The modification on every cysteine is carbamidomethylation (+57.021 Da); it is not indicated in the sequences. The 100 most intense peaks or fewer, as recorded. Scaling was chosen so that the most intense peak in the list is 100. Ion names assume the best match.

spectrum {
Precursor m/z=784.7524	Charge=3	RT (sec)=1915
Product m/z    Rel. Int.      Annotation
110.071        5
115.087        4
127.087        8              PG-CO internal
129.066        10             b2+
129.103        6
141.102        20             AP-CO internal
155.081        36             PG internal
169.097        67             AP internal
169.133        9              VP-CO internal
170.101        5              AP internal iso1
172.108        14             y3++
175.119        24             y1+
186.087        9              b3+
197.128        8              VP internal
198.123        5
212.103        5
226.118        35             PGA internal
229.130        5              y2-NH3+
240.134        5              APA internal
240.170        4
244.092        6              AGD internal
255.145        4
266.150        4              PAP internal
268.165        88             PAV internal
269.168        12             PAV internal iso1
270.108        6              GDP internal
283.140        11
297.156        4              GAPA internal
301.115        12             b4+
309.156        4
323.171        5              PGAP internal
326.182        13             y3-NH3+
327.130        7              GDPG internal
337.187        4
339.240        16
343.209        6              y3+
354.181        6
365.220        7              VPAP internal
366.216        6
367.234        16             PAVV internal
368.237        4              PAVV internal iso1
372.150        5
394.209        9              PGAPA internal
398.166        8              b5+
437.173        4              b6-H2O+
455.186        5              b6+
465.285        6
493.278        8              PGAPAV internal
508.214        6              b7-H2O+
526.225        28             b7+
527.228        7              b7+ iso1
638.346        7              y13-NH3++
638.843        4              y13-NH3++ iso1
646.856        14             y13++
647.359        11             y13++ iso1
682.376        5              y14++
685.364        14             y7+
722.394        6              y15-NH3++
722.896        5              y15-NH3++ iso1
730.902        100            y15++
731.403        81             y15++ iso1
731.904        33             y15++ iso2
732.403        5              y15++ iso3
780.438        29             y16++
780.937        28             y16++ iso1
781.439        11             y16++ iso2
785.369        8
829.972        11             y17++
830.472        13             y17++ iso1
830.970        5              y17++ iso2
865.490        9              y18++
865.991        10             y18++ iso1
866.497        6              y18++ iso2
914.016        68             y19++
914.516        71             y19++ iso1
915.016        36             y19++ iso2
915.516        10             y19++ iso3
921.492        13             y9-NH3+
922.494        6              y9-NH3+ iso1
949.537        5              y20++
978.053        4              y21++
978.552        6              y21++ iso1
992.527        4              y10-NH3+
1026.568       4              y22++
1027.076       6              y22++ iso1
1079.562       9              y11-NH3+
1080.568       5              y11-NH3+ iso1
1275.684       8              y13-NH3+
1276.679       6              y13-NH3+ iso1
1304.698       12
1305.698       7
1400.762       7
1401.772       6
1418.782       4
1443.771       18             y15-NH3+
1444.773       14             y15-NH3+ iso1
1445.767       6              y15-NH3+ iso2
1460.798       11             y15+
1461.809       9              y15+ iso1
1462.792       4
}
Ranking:
1. GAGDPGAPAVVPAPVSAPRPASSPAR | very strong, 99%
Formula: C102H166N32O32
Monoisotopic mass: 2351.2346 Da
Precursor mass error: +0.3 ppm
Share of listed intensity explained: 90%
Residues whose order the peaks leave open: G1-A2, P14-R19, P20-S23, P24-A25

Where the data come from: Fragmentation mode: HCD. Origin: chemical peptide synthesis.